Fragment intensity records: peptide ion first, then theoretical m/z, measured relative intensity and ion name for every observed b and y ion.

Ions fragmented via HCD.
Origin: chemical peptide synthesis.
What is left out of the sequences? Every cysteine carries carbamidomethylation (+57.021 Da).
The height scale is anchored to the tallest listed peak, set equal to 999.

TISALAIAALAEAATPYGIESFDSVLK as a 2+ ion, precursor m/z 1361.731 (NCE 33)
147.1128		101 (y1)
215.1390		94 (b2)
260.1969		123 (y2)
302.1711		49 (b3)
359.2653		32 (y3)
373.2082		116 (b4)
446.2973		214 (y4)
486.2922		96 (b5)
557.3293		273 (b6)
561.3243		163 (y5)
670.4134		96 (b7)
708.3926		126 (y6)
741.4505		183 (b8)
795.4247		261 (y7)
812.4876		223 (b9)
924.4673		240 (y8)
925.5717		79 (b10)
996.6088		75 (b11)
1037.5514		55 (y9)
1094.5729		242 (y10)
1125.6514		24 (b12)
1257.6361		58 (y11)
1354.6890		999 (y12)
1455.7366		296 (y13)
1526.7737		257 (y14)
1597.8108		190 (y15)
1726.8534		125 (y16)
1797.8905		147 (y17)
1910.9746		64 (y18)
1982.0117		31 (y19)

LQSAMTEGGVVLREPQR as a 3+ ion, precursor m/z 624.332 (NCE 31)
175.1190		104 (y1)
242.1499		259 (b2)
303.1775		16 (y2)
329.1819		53 (b3)
400.2303		52 (y3)
449.2669		7 (y7 2+)
529.2729		15 (y4)
555.8226		157 (y10 2+)
620.3439		74 (y11 2+)
670.8677		209 (y12 2+)
671.8610		28 (b13 2+)
736.3823		224 (b14 2+)
736.3879		224 (y13 2+)
761.3498		30 (b7)
771.9065		150 (y14 2+)
815.4225		999 (y15 2+)
879.4518		9 (y16 2+)
974.4612		6 (b10)

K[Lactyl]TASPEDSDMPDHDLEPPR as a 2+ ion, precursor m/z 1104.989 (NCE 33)
175.1190		356 (y1)
302.1711		315 (b2)
369.2245		999 (y3)
373.2082		203 (b3)
611.3511		212 (y5)
863.4370		379 (y7)
1075.5167		270 (y9)

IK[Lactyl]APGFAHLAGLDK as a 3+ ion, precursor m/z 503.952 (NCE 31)
147.1128		228 (y1)
262.1397		141 (y2)
314.2074		323 (b2)
375.2238		13 (y3)
377.2163		37 (y7 2+)
385.2445		120 (b3)
412.7349		6 (y8 2+)
432.2453		88 (y4)
447.7452		50 (b8 2+)
486.2691		221 (y9 2+)
503.2824		999 (y5)
504.2873		995 (b9 2+)
514.7798		70 (y10 2+)
539.3188		26 (b5)
539.8058		13 (b10 2+)
563.3062		581 (y11 2+)
598.8248		346 (y12 2+)
616.3665		145 (y6)
682.3721		8 (b13 2+)
686.3872		26 (b6)
698.8828		15 (y13 2+)
753.4254		97 (y7)
757.4243		46 (b7)
824.4625		60 (y8)
971.5309		36 (y9)
1028.5524		92 (y10)
1125.6051		84 (y11)
1135.6259		4 (b11)
1196.6422		5 (y12)

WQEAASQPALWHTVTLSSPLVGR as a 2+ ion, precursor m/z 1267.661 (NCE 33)
175.1190		248 (y1)
232.1404		247 (y2)
315.1452		366 (b2)
541.3456		348 (y5)
628.3777		261 (y6)
715.4097		267 (y7)
929.5414		470 (y9)
1028.6099		291 (y10)
1129.6576		788 (y11)
1266.7164		999 (y12)
1452.7958		655 (y13)
1733.9697		796 (y16)

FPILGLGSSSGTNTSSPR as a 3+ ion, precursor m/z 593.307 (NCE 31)
175.1190		881 (y1)
245.1284		171 (b2)
272.1717		999 (y2)
331.1668		35 (y6 2+)
358.2125		98 (b3)
359.2037		168 (y3)
381.6907		45 (y7 2+)
446.2358		360 (y4)
471.2966		119 (b4)
497.2334		58 (y10 2+)
528.3181		60 (b5)
547.2834		292 (y5)
641.4021		51 (b6)
661.3264		282 (y6)
698.4236		42 (b7)
762.3741		71 (y7)
819.3955		92 (y8)
872.4876		5 (b9)
1231.6317		16 (b13)

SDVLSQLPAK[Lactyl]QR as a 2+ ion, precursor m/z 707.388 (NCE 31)
175.1190		220 (y1)
203.0663		131 (b2)
302.1347		418 (b3)
303.1775		58 (y2)
392.7374		13 (y6 2+)
415.2187		148 (b4)
502.2508		63 (b5)
503.2936		13 (y3)
574.3307		25 (y4)
630.3093		73 (b6)
671.3835		999 (y5)
743.3934		34 (b7)
784.4676		290 (y6)
840.4462		3 (b8)
912.5261		133 (y7)
999.5582		337 (y8)
1112.6422		41 (y9)
1211.7107		2 (y10)

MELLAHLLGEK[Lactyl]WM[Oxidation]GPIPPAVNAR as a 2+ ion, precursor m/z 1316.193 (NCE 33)
175.1190		132 (y1)
246.1561		38 (y2)
261.0904		352 (b2)
374.1744		337 (b3)
459.2674		100 (y4)
487.2585		63 (b4)
530.3045		58 (y5)
558.2956		111 (b5)
627.3573		145 (y6)
695.3545		434 (b6)
724.4100		999 (y7)
808.4386		320 (b7)
921.5226		133 (b8)
934.5469		118 (y9)
991.5684		272 (y10)
1107.5867		80 (b10)
1307.7028		80 (b11)
1324.6831		61 (y12)
1493.7821		64 (b12)
1823.9473		75 (y16)

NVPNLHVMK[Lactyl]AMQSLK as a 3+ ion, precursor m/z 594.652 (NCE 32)
147.1128		177 (y1)
214.1186		541 (b2)
260.1969		114 (y2)
311.1714		21 (b3)
347.2289		135 (y3)
425.2143		11 (b4)
439.2442		44 (y7 2+)
475.2875		60 (y4)
606.3279		48 (y5)
622.8281		171 (y10 2+)
654.3336		4 (b11 2+)
675.3573		27 (b6)
677.3651		182 (y6)
679.3702		262 (y11 2+)
736.3916		87 (y12 2+)
784.9180		999 (y13 2+)
834.4522		9 (y14 2+)
877.4811		102 (y7)
905.4662		13 (b8)
1008.5217		357 (y8)
1107.5901		189 (y9)
1244.6489		137 (y10)
1357.7330		43 (y11)

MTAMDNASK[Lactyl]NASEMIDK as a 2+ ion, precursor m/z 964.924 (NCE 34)
147.1128		485 (y1)
233.0954		477 (b2)
262.1397		968 (y2)
304.1326		640 (b3)
375.2238		395 (y3)
506.2643		606 (y4)
550.2000		112 (b5)
635.3069		267 (y5)
664.2429		58 (b6)
722.3389		607 (y6)
735.2800		135 (b7)
793.3760		476 (y7)
907.4189		808 (y8)
1107.5350		519 (y9)
1194.5671		999 (y10)
1265.6042		410 (y11)
1379.6471		330 (y12)
1494.6741		454 (y13)
1625.7146		84 (y14)
1696.7517		89 (y15)

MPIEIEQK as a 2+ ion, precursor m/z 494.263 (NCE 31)
147.1128		806 (y1)
229.1005		110 (b2)
275.1714		196 (y2)
342.1846		140 (b3)
380.2160		12 (y6 2+)
404.2140		142 (y3)
428.7424		999 (y7 2+)
471.2272		68 (b4)
517.2980		203 (y4)
646.3406		471 (y5)
713.3538		8 (b6)
759.4247		533 (y6)
841.4124		5 (b7)
856.4775		503 (y7)

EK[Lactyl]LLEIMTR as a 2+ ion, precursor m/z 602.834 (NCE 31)
175.1190		728 (y1)
276.1666		150 (y2)
330.1660		448 (b2)
343.1920		48 (b5 2+)
381.7126		14 (y6 2+)
407.2071		351 (y3)
443.2500		189 (b3)
465.2542		21 (b7 2+)
515.7781		3 (b8 2+)
520.2912		580 (y4)
538.3126		80 (y8 2+)
556.3341		27 (b4)
649.3338		596 (y5)
762.4178		974 (y6)
875.5019		999 (y7)
929.5012		3 (b7)

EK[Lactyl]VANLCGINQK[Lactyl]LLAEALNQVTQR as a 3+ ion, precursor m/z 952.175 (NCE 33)
175.1190		893 (y1)
303.1775		254 (y2)
330.1660		580 (b2)
404.2252		690 (y3)
429.2344		219 (b3)
472.7289		133 (b8 2+)
500.2715		146 (b4)
503.2936		382 (y4)
614.3144		165 (b5)
631.3522		172 (y5)
727.3985		243 (b6)
745.3951		931 (y6)
842.4730		132 (y14 2+)
858.4792		659 (y7)
929.5163		782 (y8)
1055.5643		160 (b18 2+)
1058.5588		999 (y9)
1129.5961		976 (y10)
1213.6447		141 (y21 2+)
1242.6801		941 (y11)
1355.7642		300 (y12)

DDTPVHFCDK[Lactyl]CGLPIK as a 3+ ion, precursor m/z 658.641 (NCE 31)
147.1128		613 (y1)
231.0612		875 (b2)
260.1969		113 (y2)
332.1089		269 (b3)
357.2496		999 (y3)
444.2546		286 (y7 2+)
527.3552		273 (y5)
665.2889		44 (b6)
687.3858		69 (y6)
809.3372		22 (b13 2+)
857.8636		42 (b14 2+)
887.5019		81 (y7)
929.9449		240 (y15 2+)
1287.5310		10 (b10)